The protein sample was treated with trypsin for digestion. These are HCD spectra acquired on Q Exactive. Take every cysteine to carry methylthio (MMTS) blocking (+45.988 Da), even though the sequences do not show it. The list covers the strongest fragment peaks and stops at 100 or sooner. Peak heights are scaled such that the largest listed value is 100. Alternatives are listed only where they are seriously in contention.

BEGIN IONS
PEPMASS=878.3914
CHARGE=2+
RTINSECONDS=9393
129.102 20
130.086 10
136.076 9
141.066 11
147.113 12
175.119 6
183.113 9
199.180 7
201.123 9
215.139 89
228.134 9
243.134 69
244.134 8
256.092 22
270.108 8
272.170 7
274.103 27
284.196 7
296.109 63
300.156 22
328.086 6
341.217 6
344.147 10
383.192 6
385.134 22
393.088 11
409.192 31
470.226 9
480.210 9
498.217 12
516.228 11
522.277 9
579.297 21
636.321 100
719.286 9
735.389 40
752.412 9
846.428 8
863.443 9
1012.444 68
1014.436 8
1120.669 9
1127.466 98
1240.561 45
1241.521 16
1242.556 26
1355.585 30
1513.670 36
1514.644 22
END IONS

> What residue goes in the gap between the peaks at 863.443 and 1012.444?
Difference 149.001, in line with cysteine (C) with methylthio (MMTS) blocking (residue mass 148.997).

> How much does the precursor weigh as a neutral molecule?
Applying (m/z − 1.00728) × 2 yields 1754.768 Da.

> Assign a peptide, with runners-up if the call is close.
LEGTDLDCQVGGLICK [very strong]

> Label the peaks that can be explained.
129.102 = y1-H2O+, 130.086 = y1-NH3+, 147.113 = y1+, 215.139 = a2+, 228.134 = int. QV, 243.134 = b2+, 256.092 = int. GTD-H2O, 274.103 = int. GTD, 284.196 = int. GLI, 296.109 = y2+, 300.156 = b3+, 341.217 = int. GGLI, 344.147 = int. DLD, 383.192 = b4-H2O+, 393.088 = int. DCQ, 409.192 = y3+, 498.217 = b5-H2O+, 516.228 = b5+, 522.277 = y4+, 579.297 = y5+, 636.321 = y6+, 735.389 = y7+, 846.428 = y8-NH3+, 863.443 = y8+, 1012.444 = y9+, 1127.466 = y10+, 1240.561 = y11+, 1355.585 = y12+

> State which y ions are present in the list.
y1, y2, y3, y4, y5, y6, y7, y8, y9, y10, y11 and y12.

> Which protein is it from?
Pre-mRNA-splicing factor ATP-dependent RNA helicase PRP16 (DHX38, Q92620), residues 13 to 28.

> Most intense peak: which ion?
The identity of the m/z 636.321 peak is y6+: the last 6 residues (GGLICK), charge 1+.

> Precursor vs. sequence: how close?
The calculated value is m/z 878.3928, and the resulting error is -1.6 ppm.